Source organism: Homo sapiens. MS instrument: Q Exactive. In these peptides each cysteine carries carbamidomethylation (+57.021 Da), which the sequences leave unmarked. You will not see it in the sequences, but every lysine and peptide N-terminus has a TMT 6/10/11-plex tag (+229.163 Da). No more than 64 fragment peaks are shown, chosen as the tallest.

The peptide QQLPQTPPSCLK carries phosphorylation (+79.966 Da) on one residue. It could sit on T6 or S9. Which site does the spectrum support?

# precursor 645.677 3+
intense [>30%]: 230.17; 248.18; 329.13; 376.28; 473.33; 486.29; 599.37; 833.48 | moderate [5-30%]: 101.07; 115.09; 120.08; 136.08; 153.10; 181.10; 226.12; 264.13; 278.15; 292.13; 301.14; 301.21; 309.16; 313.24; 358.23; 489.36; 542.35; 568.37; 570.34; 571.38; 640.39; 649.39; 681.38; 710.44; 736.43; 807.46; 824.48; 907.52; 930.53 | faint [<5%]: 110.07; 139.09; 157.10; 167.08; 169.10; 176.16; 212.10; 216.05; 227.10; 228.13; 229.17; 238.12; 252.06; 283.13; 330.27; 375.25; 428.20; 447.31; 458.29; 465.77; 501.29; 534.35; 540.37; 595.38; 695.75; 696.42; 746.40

The modification is placed on T6, which gives QQLPQT(ph)PPSCLK. On the basis of y4 at 736.43, y5 at 833.48 and y6 at 930.53, the site that fits is T6, not S9.

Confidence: high, 99%
Ion assignments: 230.17 [intact tag]; 599.37 [b3]; 486.29 [b2]; 376.28 [y1]; 833.48 [y5]; 489.36 [y2]; 736.43 [y4]; 649.39 [y3]; 358.23 [b1]; 571.38 [a3]; 824.48 [b5]; 807.46 [b5-NH3]; 930.53 [y6]; 907.52 [b6-H3PO4]; 101.07 [immonium Q]; 465.77 [y6²⁺]; 458.29 [a2]